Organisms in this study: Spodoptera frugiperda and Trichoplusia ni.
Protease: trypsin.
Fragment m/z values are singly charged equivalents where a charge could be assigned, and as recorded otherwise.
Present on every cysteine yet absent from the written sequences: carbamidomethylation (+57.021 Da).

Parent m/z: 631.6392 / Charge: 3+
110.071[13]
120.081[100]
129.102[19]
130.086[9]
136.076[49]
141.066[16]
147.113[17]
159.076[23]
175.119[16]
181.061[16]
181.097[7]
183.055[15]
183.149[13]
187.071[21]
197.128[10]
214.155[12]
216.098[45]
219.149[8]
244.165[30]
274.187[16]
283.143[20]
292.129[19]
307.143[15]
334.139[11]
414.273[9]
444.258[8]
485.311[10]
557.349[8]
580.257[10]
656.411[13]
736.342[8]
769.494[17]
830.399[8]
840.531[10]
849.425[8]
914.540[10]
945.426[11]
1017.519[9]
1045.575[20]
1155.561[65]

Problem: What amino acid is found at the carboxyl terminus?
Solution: Residue: lysine (K).

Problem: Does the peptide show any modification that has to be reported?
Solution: No modification to report.

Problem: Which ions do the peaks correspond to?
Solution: 147.113 is y1 +K; 307.143 is y2 +C; 580.257 is y4 +CI; 830.399 is y6 +HL; 945.426 is y7 +D; 1155.561 is y9 +PL; 187.071 is b2 +GE; 334.139 is b3 +F; 129.102 is y1-H2O; 130.086 is y1-NH3; 159.076 is a2; 292.129 is internal YQ; 736.342 is internal PLDHLC; 110.071 is H immonium; 120.081 is F immonium; 136.076 is Y immonium

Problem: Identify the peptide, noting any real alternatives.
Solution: GEFYQLPLDHLCICK
Confidence: 0.99

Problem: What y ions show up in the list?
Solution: y1, y2, y4, y6, y7 and y9.

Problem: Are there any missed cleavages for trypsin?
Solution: No missed cleavages.